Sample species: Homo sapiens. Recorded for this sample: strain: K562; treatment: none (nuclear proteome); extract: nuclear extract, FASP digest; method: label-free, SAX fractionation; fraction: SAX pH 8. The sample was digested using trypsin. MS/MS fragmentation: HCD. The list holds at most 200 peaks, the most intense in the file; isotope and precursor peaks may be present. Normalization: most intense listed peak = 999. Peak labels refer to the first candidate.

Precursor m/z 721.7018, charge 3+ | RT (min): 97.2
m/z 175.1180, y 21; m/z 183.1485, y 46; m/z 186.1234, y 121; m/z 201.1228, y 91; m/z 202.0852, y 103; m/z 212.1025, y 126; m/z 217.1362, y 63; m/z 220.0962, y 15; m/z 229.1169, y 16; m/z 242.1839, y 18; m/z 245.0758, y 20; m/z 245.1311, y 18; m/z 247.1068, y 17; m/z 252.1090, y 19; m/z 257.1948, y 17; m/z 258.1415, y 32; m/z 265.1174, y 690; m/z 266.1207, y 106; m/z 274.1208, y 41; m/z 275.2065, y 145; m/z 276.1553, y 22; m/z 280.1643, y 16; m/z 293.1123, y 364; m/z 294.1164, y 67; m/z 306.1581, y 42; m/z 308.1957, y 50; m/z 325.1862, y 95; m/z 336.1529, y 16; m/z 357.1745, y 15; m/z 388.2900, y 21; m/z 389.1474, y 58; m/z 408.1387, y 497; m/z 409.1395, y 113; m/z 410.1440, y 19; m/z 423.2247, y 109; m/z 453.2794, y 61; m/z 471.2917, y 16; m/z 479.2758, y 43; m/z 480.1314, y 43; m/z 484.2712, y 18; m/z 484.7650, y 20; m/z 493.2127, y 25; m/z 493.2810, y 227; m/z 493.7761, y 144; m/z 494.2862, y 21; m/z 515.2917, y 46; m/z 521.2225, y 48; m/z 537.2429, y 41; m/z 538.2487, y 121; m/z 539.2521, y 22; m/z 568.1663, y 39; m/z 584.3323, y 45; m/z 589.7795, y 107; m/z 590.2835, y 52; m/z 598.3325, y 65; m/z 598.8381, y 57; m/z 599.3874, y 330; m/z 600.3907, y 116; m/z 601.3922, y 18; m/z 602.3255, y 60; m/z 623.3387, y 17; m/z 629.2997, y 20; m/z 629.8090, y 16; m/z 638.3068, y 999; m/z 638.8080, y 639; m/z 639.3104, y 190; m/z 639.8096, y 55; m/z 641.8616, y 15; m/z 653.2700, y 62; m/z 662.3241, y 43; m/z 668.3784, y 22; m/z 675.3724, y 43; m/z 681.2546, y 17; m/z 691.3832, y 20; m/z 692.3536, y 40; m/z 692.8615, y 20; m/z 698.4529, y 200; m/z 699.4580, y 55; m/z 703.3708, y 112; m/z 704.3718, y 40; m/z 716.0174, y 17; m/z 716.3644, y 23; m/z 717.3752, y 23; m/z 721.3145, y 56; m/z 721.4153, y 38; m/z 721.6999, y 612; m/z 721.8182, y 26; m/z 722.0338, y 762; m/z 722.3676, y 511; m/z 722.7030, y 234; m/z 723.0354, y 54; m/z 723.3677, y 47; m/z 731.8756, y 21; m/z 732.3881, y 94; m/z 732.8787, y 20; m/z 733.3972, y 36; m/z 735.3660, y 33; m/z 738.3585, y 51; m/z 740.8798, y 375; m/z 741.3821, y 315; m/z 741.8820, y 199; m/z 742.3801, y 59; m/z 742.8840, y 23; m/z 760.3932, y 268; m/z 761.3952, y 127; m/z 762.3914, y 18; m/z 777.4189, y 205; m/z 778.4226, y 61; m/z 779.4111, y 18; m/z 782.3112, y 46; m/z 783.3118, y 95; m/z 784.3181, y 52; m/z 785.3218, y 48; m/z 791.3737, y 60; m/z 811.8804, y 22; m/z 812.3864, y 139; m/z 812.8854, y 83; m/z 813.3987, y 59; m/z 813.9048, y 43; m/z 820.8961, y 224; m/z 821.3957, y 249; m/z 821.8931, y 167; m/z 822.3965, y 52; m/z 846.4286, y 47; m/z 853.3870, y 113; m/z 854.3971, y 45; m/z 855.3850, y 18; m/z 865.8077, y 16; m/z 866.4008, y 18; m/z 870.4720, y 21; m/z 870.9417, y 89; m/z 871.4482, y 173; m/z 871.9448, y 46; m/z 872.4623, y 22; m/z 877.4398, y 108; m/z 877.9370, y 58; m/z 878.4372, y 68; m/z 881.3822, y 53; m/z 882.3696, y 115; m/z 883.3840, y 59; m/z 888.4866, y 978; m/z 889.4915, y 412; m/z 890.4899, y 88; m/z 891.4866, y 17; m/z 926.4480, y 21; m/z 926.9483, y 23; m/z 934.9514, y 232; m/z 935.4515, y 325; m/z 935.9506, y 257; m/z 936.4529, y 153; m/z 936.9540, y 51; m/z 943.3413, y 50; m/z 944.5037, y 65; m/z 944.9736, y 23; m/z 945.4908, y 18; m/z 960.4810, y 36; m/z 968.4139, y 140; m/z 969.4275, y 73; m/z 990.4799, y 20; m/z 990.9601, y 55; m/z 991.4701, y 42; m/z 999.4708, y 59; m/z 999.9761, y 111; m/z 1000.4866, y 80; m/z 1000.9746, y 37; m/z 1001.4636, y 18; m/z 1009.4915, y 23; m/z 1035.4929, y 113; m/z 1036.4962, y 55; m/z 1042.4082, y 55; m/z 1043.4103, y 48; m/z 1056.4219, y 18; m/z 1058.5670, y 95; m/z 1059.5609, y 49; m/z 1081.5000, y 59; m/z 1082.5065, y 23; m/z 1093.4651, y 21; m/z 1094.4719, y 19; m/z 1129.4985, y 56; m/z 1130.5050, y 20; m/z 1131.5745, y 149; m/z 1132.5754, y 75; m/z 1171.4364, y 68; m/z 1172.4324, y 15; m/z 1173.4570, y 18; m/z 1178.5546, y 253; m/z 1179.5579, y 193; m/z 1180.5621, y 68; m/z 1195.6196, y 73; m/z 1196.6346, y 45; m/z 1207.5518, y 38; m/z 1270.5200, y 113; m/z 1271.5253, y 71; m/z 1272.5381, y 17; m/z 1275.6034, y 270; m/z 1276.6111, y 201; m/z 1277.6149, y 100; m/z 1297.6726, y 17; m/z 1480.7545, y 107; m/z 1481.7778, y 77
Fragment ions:
276.1553,y2 +EK
423.2247,y3 +F
538.2487,y4 +D
653.2700,y5 +D
782.3112,y6 +E
881.3822,y7 +V
968.4139,y8 +S
1081.5000,y9 +L
1178.5546,y10 +P
589.7795,y10 2+
1275.6034,y11 +P
638.3068,y11 2+
515.2917,b5
602.3255,b6 +S
703.3708,b7 +T
760.3932,b8 +G
888.4866,b9 +K
493.2810,b10 2+ +P
598.3325,b12 2+ +PL
641.8616,b13 2+ +S
691.3832,b14 2+ +V
870.9417,b17 2+ +EDD
258.1415,y2-H2O
521.2225,y4-NH3
629.2997,y11-H2O 2+
870.4720,b9-H2O
871.4482,b9-NH3
484.2712,b10-H2O 2+
484.7650,b10-NH3 2+
935.4515,b18-H2O 2+
999.9761,b19-H2O 2+
675.3724,a7
716.0174,precursor-NH3 3+
721.6999,precursor 3+
308.1957,internal PPL
623.3387,internal PPLSVE
539.2521,y4 13C
590.2835,y10 2+ 13C
598.8381,b12 2+ 13C
638.8080,y11 2+ 13C
639.3104,y11 2+ 13C2
639.8096,y11 2+ 13C3
704.3718,b7 13C
722.0338,precursor 3+ 13C
722.3676,precursor 3+ 13C2
722.7030,precursor 3+ 13C3
761.3952,b8 13C
889.4915,b9 13C
890.4899,b9 13C2
891.4866,b9 13C3
935.9506,b18-H2O 2+ 13C
936.4529,b18-H2O 2+ 13C2
936.9540,b18-H2O 2+ 13C3
1000.4866,b19-H2O 2+ 13C
1082.5065,y9 13C
1179.5579,y10 13C
1180.5621,y10 13C2
1276.6111,y11 13C
1277.6149,y11 13C2
Candidates:
1) RLSSASTGKPPLSVEDDFEK (99%)
PTMs: none | Calculated monoisotopic mass: 2162.0855 Da | Precursor mass error: -0.9 ppm | Precursor neutral mass: 2162.084 Da